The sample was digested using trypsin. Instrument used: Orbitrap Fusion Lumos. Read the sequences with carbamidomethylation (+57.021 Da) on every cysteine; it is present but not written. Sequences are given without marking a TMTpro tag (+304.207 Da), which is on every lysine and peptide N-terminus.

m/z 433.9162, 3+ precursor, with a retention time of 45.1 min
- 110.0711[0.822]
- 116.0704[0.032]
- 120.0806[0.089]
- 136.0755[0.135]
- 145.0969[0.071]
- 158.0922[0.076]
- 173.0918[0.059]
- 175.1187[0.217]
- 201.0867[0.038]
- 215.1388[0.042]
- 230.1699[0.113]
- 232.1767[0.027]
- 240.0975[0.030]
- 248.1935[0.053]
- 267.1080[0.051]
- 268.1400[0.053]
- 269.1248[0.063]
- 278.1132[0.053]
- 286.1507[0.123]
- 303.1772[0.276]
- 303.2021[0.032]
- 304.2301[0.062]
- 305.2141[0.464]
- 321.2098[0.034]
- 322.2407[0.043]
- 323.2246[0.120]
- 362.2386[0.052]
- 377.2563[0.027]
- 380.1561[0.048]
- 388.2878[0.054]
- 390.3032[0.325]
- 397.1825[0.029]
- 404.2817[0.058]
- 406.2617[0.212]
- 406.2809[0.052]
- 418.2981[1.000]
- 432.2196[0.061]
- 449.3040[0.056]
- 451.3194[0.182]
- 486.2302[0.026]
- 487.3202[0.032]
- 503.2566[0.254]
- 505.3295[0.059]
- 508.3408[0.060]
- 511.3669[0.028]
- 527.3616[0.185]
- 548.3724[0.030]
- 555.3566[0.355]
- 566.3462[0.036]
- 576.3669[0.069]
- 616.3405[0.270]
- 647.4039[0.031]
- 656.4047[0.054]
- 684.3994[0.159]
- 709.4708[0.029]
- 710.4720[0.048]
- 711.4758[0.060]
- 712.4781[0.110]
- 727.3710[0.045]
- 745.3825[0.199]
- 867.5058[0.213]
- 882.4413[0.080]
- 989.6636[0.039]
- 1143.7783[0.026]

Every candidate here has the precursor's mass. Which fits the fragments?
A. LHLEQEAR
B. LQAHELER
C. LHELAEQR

Which one? C, LHELAEQR.

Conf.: 99%
Assigned peaks:
imm H	110.0711
y1-NH3	158.0922
internal-AE-CO	173.0918
y1	175.1187
internal-AE	201.0867
internal-HE	267.1080
y2-NH3	286.1507
y2	303.1772
whole tag	305.2141
a1	390.3032
b1	418.2981
y3	432.2196
y4-NH3	486.2302
y4	503.2566
a2	527.3616
b2	555.3566
y5	616.3405
a3	656.4047
b3	684.3994
y6-H2O	727.3710
y6	745.3825
y7	882.4413